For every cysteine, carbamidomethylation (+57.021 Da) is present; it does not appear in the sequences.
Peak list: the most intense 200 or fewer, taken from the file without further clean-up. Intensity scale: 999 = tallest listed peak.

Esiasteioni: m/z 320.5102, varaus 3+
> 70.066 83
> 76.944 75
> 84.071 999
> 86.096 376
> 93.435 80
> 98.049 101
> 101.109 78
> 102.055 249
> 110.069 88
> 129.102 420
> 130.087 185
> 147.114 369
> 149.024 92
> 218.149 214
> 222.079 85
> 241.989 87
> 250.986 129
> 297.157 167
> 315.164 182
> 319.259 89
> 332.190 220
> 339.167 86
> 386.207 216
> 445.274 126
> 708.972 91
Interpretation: KGEAELNAK (99%)
Modifications: none
Monoisotopic mass: 958.5084 Da
Bonds covered: 5 of 8
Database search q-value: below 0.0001
Source protein: Pneumococcal surface protein A (pspA, A0A0H2UMZ8)
Position in protein: 253-261
Order not fixed by the main ion series: K1-E3, A4-E5
Peak labels:
  86.096 imm. L/I
  101.109 a1
  102.055 imm. E
  129.102 y1-18
  130.087 y1-17
  147.114 y1
  218.149 y2
  297.157 b3-18
  315.164 b3
  332.190 y3
  445.274 y4

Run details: Species in the dataset: Streptococcus pneumoniae TIGR4 and Streptococcus pneumoniae D39. Proteolytic enzyme: trypsin. Instrument for these spectra: Q Exactive HF.